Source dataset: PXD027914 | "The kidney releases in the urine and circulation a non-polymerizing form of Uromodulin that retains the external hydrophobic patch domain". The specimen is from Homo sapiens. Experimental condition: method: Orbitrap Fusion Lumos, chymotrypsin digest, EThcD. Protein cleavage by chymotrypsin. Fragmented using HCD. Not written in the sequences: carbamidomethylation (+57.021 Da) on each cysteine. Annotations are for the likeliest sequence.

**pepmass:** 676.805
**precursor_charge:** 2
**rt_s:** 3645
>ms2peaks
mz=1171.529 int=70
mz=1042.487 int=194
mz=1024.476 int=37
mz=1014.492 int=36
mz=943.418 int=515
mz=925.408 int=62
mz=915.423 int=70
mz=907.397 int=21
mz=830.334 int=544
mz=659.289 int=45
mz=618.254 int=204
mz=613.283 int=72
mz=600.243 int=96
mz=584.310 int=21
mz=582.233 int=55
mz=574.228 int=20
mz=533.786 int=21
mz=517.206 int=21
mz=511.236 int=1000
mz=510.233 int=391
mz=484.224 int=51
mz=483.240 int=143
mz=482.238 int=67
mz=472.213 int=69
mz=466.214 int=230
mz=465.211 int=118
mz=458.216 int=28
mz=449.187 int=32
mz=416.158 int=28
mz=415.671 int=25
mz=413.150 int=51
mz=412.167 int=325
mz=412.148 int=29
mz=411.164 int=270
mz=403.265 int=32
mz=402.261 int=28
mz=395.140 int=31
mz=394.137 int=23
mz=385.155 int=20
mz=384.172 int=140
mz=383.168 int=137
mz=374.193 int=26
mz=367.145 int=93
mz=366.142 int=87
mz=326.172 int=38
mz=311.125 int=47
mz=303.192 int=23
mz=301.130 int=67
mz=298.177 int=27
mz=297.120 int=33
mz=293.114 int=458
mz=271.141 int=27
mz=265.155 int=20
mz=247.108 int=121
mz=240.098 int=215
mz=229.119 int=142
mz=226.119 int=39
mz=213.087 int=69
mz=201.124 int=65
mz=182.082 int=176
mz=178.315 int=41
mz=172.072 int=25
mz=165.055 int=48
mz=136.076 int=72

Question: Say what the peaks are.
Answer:
| m/z | ion |
|---|---|
| 182.082 | y1 +Y |
| 311.125 | y2 +E |
| 301.130 | b2 +HY |
| 416.158 | b3 +D |
| 517.206 | b4 +T |
| 618.254 | b5 +T |
| 830.334 | b7 +PD |
| 415.671 | b7++ |
| 943.418 | b8 +I |
| 472.213 | b8++ |
| 1042.487 | b9 +V |
| 1171.529 | b10 +E |
| 293.114 | y2-H2O |
| 600.243 | b5-H2O |
| 925.408 | b8-H2O |
| 1024.476 | b9-H2O |
| 915.423 | a8 |
| 1014.492 | a9 |
| 326.172 | int PDI |
| 136.076 | imm. Y |

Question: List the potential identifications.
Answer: HYDTTPDIVEY (99%)

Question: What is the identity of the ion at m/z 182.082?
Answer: The peak at m/z 182.082 belongs to y1, i.e. the last residue (Y), charge 1+.

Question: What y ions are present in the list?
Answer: y1 and y2.

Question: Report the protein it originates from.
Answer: Ester hydrolase C11orf54 (C11orf54, Q9H0W9), residues 280 to 290.